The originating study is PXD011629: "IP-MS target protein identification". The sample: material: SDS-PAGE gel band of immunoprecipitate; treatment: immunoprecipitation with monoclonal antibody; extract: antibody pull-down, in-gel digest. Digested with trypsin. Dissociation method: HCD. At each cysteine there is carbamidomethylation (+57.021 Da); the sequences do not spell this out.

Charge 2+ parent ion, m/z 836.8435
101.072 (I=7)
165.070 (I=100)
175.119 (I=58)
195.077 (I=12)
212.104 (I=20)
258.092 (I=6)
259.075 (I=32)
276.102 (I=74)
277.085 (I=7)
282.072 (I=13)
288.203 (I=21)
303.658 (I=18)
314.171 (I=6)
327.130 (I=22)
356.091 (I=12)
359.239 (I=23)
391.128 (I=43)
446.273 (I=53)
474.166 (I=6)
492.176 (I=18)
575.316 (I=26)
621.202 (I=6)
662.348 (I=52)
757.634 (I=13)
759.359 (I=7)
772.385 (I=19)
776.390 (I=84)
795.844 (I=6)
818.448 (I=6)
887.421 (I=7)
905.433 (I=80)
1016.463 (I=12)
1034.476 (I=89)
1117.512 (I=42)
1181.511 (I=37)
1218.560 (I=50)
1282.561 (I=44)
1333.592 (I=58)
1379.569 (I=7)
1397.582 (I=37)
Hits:
- M(+15.99)QDTM(+15.99)EENSESALR - 99%
Modifications: oxidation on M1 and oxidation on M5; Theoretical neutral mass: 1671.6716 Da; Precursor mass error: +0.5 ppm; Matched intensity: 83%; Bonds covered: 12 of 13; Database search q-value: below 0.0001; Taxon: Homo sapiens
Assignments:
  101.072 Imm-Q
  175.119 y1
  212.104 b2-CH4SO
  258.092 b2-H2O
  259.075 b2-NH3
  276.102 b2
  277.085 M(+15.99)E internal
  288.203 y2
  327.130 b3-CH4SO
  359.239 y3
  391.128 b3
  446.273 y4
  474.166 b4-H2O
  492.176 b4
  575.316 y5
  621.202 b5-H2O
  662.348 y6
  759.359 y7-NH3
  776.390 y7
  887.421 y8-H2O
  905.433 y8
  1016.463 y9-H2O
  1034.476 y9
  1117.512 y10-CH4SO
  1181.511 y10
  1218.560 y11-CH4SO
  1282.561 y11
  1333.592 y12-CH4SO
  1379.569 y12-H2O
  1397.582 y12